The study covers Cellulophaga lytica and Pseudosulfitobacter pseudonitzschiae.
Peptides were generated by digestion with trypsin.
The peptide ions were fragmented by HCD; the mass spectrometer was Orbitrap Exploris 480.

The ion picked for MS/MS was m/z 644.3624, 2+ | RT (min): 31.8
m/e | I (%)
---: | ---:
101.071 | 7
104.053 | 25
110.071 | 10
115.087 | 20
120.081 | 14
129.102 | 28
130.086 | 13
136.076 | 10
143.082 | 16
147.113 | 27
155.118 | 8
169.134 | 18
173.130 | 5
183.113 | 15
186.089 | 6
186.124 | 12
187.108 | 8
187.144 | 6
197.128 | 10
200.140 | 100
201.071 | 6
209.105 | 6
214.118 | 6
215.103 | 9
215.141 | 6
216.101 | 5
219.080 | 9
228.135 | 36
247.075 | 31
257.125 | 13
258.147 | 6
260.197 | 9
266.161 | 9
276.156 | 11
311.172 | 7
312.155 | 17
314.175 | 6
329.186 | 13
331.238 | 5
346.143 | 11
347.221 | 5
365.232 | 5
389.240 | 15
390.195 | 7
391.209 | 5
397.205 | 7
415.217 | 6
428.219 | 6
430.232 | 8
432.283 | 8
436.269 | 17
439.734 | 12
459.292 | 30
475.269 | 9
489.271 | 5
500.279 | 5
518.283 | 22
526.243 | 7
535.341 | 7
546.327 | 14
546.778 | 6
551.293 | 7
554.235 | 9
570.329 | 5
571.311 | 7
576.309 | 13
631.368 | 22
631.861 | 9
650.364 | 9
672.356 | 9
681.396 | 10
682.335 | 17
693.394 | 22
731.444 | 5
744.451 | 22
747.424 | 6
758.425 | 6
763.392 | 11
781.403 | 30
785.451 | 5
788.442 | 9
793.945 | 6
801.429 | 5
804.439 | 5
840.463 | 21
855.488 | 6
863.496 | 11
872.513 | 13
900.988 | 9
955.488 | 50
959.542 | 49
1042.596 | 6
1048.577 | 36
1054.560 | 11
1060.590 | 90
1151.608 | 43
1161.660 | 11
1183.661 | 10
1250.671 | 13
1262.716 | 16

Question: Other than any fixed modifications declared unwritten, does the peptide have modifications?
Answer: Modifications to report: none.

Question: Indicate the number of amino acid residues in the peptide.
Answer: 11 residues in total.

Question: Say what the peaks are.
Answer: 101.071: imm(Q); 129.102: y1-H2O; 130.086: y1-NH3; 147.113: y1; 200.140: a2; 228.135: b2; 258.147: y2-H2O; 276.156: y2; 311.172: b3-H2O; 312.155: b3-NH3; 329.186: b3; 389.240: y3; 430.232: internal LTSQ; 518.283: y4; 631.368: y5; 744.451: y6; 855.488: y7-NH3; 872.513: y7; 959.542: y8; 1060.590: y9

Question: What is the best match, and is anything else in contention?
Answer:
* NLTSQLIEIEK: 99%
Probably co-isolated: AANVDVVTIGQYLQPSKK (3+), giving 143.082: b2; 257.125: b3; 459.292: y4; 863.496: y7; 1048.577: y9; 1161.660: y10; 1262.716: y11